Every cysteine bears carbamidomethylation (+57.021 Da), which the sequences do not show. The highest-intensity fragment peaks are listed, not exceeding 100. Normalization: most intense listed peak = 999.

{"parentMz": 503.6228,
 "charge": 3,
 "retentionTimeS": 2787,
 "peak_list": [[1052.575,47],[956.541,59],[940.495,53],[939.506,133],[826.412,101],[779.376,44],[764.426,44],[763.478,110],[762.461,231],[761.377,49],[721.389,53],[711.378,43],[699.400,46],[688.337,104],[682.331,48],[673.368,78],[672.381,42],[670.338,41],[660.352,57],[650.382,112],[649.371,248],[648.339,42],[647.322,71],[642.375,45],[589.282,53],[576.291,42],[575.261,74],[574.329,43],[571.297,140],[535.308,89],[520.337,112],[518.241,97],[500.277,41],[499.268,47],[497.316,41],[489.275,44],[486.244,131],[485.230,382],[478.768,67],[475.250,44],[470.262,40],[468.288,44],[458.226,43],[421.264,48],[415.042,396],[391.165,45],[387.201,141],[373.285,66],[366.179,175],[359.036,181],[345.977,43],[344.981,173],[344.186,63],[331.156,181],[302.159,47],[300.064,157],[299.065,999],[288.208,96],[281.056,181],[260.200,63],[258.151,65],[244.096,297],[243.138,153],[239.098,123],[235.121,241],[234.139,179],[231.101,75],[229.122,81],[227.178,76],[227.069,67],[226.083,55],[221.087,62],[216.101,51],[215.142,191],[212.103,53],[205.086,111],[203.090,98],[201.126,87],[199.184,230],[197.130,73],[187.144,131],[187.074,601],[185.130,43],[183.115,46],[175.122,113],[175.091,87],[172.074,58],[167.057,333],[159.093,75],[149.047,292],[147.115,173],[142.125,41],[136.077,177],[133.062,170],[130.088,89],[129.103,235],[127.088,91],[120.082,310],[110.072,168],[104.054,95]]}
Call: LTELILDAQEHVK
Estimated probability: 0.90
Modifications: none
Formula: C67H113N17O22
Precursor error: +14.5 ppm
Explained intensity: 13%
Bonds covered: 7 of 12
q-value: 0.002
Precursor neutral mass: 1507.847 Da
Termini: one end was not made by the enzyme
Explained peaks: 110.072 imm. H | 129.103 y1-H2O | 130.088 y1-NH3 | 147.115 y1 | 187.144 a2 | 197.130 b2-H2O | 215.142 b2 | 344.186 b3 | 470.262 y8 2+ | 574.329 y10-H2O 2+ | 673.368 b12-NH3 2+ | 711.378 y6 | 826.412 y7 | 939.506 y8 | 1052.575 y9

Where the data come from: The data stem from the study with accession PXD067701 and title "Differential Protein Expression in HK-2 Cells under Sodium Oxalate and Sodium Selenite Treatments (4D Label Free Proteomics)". The sample analysed here came from Homo sapiens. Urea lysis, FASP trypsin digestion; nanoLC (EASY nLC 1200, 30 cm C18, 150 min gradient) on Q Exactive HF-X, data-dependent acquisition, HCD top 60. The sample: strain: HK-2; material: cells. Protease for the digest: trypsin. The peptide ions were fragmented by HCD.